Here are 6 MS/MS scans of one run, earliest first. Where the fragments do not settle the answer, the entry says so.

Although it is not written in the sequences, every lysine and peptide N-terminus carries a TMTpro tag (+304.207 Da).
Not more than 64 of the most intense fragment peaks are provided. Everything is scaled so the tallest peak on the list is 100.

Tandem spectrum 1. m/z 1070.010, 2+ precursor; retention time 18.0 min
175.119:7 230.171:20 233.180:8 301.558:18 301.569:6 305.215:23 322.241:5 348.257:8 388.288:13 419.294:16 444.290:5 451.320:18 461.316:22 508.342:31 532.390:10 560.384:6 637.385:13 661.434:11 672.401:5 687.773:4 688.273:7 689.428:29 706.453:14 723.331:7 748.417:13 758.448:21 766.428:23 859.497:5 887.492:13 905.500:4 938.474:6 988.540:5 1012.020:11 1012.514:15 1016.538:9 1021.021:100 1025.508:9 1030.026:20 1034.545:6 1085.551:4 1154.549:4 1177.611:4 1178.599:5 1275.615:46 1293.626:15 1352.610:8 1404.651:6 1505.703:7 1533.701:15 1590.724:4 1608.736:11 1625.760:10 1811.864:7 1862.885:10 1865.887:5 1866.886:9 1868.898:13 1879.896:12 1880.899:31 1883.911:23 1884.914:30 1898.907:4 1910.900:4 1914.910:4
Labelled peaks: {"451.320": "y1", "508.342": "y2", "637.385": "y3", "766.428": "y4", "938.474": "y6", "1025.508": "y7", "1154.549": "y8", "461.316": "b1", "560.384": "b2", "689.428": "b3", "748.417": "y4-H2O", "1352.610": "y10-H3PO4", "672.401": "b3-NH3", "758.448": "b4-H3PO4", "887.492": "b5-H3PO4", "1016.538": "b6-H3PO4", "1275.615": "b9-H3PO4", "1404.651": "b10-H3PO4", "1533.701": "b11-H3PO4", "1590.724": "b12-H3PO4", "532.390": "a2", "661.434": "a3", "1021.021": "prec-H3PO4 2+", "305.215": "whole tag"}
Suggested sequence: RVES(ph)EESGDEEGK (0.85) / RVESEES(ph)GDEEGK (0.10)
The site of the modification is ambiguous.
Formula: C72[13C]14H142N19[15N]4O37P; Neutral mass: 2138.005 Da; Residues whose order the peaks leave open: S4-E5, G8-D9

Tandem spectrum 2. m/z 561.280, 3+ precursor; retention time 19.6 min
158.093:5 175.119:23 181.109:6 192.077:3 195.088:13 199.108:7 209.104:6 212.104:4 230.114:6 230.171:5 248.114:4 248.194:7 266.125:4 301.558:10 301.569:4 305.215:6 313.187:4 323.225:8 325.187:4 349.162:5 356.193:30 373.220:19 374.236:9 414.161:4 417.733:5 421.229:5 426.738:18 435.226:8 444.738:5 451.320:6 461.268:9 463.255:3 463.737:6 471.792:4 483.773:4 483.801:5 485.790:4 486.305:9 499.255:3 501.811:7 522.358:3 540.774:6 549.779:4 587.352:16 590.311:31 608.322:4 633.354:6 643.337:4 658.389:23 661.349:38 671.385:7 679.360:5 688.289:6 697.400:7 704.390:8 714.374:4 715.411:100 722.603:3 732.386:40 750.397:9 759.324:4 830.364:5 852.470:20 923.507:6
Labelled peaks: {"175.119": "y1", "373.220": "y3", "486.305": "y4", "587.352": "y5", "658.389": "y6", "715.411": "y7", "852.470": "y8", "426.738": "y8 2+", "923.507": "y9", "688.289": "b3", "759.324": "b4", "830.364": "b5", "158.093": "y1-NH3", "356.193": "y3-NH3", "697.400": "y7-H2O", "417.733": "y8-H2O 2+", "461.268": "b2-H3PO4", "590.311": "b3-H3PO4", "661.349": "b4-H3PO4", "732.386": "b5-H3PO4", "435.226": "b6-H3PO4 2+", "463.737": "b7-H3PO4 2+", "499.255": "b8-H3PO4 2+", "549.779": "b9-H3PO4 2+", "181.109": "int. AH-CO", "195.088": "int. HG", "199.108": "int. PT", "209.104": "int. AH", "212.104": "int. GAT-H2O", "230.114": "int. GAT", "266.125": "int. AHG", "305.215": "whole tag"}
Suggested sequence: S(ph)SEAAHGATLPTR (0.65) / SS(ph)EAAHGATLPTR (0.30)
The site of the modification is ambiguous.
Neutral mass: 1680.818 Da

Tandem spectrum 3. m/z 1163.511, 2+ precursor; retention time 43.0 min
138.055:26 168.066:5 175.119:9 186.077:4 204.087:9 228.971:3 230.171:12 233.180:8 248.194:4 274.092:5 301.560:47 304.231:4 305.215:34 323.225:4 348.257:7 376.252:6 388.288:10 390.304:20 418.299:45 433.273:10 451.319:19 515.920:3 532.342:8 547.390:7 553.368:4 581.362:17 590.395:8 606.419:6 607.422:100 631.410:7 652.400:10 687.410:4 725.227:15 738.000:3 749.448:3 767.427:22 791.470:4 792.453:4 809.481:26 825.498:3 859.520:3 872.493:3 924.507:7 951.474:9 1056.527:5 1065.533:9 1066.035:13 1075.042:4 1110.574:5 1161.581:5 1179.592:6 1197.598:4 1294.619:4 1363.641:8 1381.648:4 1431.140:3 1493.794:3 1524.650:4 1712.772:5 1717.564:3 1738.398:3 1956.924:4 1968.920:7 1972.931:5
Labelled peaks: {"175.119": "y1", "607.422": "y2", "809.481": "y4", "924.507": "y5", "1110.574": "y7", "418.299": "b1", "581.362": "b2", "652.400": "b3", "767.427": "b4", "590.395": "y2-NH3", "791.470": "y4-H2O", "792.453": "y4-NH3", "1179.592": "y8-H3PO4", "1294.619": "y9-H3PO4", "951.474": "b6-H3PO4", "390.304": "a1", "553.368": "a2", "305.215": "whole tag"}
Suggested sequence: LYADS(ph)DS(ph)GEDSDKR (0.99)
Formula: C78[13C]14H148N20[15N]4O41P2; Neutral mass: 2325.007 Da; Residues whose order the peaks leave open: S5-S7, G8-E9, S11-D12

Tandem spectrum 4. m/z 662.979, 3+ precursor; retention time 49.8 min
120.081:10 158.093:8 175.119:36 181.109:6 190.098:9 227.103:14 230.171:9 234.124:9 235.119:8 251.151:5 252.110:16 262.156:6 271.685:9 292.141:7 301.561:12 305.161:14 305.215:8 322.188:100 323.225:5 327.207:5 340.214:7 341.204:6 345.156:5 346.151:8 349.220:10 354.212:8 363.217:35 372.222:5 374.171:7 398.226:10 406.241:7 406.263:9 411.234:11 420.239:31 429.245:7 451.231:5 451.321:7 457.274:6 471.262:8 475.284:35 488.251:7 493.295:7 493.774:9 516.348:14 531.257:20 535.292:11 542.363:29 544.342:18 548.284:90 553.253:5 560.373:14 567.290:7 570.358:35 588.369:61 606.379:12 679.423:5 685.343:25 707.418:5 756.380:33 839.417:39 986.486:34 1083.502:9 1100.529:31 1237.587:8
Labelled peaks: {"175.119": "y1", "322.188": "y2", "451.231": "y3", "548.284": "y4", "685.343": "y5", "756.380": "y6", "406.263": "b1", "158.093": "y1-NH3", "305.161": "y2-NH3", "531.257": "y4-NH3", "839.417": "y7-CH4SO", "986.486": "y8-CH4SO", "1100.529": "y9-CH4SO", "1237.587": "y10-CH4SO", "475.284": "b2-H3PO4", "588.369": "b3-H3PO4", "363.217": "b4-H3PO4 2+", "420.239": "b5-H3PO4 2+", "493.774": "b6-H3PO4 2+", "567.290": "b7-H3PO4 2+", "227.103": "int. PE", "235.119": "int. HP", "251.151": "int. IH", "252.110": "int. HN", "374.171": "int. PEF", "120.081": "F immonium", "305.215": "whole tag"}
Suggested sequence: TS(ph)IHNFM(ox)AHPEFR (0.95)
Formula: C79[13C]7H129N22[15N]2O26PS; Neutral mass: 1985.915 Da; Residues whose order the peaks leave open: S2-M7

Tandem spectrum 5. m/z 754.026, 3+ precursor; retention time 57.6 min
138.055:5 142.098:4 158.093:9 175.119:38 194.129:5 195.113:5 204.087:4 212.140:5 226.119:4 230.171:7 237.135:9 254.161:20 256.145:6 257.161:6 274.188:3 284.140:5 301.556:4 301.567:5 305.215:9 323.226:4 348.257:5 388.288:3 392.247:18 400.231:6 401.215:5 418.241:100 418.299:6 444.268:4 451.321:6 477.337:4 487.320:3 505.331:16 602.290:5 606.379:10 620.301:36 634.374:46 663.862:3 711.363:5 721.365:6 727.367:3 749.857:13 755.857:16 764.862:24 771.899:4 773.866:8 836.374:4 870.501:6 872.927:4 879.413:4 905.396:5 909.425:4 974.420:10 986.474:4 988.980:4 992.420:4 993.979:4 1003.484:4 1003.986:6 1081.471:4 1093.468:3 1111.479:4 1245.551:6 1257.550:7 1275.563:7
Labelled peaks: {"175.119": "y1", "274.188": "y2", "418.241": "y4", "620.301": "y6", "836.374": "y8", "392.247": "b1", "505.331": "b2", "634.374": "b3", "444.268": "b5 2+", "158.093": "y1-NH3", "257.161": "y2-NH3", "400.231": "y4-H2O", "401.215": "y4-NH3", "602.290": "y6-H2O", "905.396": "y9-H3PO4", "992.420": "y10-H3PO4", "1275.563": "y12-H3PO4", "764.862": "y14-H3PO4 2+", "487.320": "b2-H2O", "870.501": "b5-NH3", "663.862": "b9-H3PO4 2+", "771.899": "b11-H3PO4 2+", "872.927": "b13-H3PO4 2+", "477.337": "a2", "606.379": "a3", "721.365": "prec-H3PO4 3+", "254.161": "int. PR", "256.145": "int. PW-CO", "284.140": "int. PW", "305.215": "whole tag"}
Suggested sequence: SLEPRPWSS(ph)TDSDGSVR (0.80) / SLEPRPWS(ph)STDSDGSVR (0.20)
The site of the modification is ambiguous.
Neutral mass: 2259.056 Da

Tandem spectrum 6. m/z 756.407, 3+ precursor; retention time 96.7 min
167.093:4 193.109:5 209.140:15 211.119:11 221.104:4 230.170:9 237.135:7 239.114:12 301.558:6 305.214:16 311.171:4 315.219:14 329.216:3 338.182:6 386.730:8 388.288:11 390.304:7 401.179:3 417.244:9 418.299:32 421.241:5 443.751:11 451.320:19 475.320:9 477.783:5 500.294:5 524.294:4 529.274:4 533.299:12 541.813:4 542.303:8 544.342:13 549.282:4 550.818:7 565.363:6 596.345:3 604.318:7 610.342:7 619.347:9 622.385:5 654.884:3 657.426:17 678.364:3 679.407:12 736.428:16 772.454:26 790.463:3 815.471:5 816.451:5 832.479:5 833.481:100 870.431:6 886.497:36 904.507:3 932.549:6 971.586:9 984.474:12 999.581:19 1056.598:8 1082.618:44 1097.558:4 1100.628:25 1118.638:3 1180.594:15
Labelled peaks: {"451.320": "y1", "565.363": "y2", "622.385": "y3", "679.407": "y4", "736.428": "y5", "833.481": "y6", "417.244": "y6 2+", "932.549": "y7", "418.299": "b1", "475.320": "b2", "870.431": "b5", "984.474": "b6", "1097.558": "b7", "816.451": "y6-NH3", "544.342": "b3-H3PO4", "657.426": "b4-H3PO4", "772.454": "b5-H3PO4", "886.497": "b6-H3PO4", "999.581": "b7-H3PO4", "1100.628": "b8-H3PO4", "1180.594": "b8-H2O", "619.347": "b9-H3PO4 2+", "390.304": "a1", "209.140": "int. HV-CO", "211.119": "int. TH-CO", "221.104": "int. TH-H2O", "237.135": "int. HV", "239.114": "int. TH", "311.171": "int. VPGG", "338.182": "int. THV", "305.214": "whole tag"}
Suggested sequence: IGS(ph)LDNITHVPGGGNK (0.99)
Formula: C83[13C]14H162N23[15N]4O32P; Neutral mass: 2266.199 Da; Residues whose order the peaks leave open: S3-D5, T8-H9

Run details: The biological material was derived from Mus musculus. The sample: material: brain. The protease used was trypsin. Instrument used: Q Exactive HF. Fragmentation used: HCD.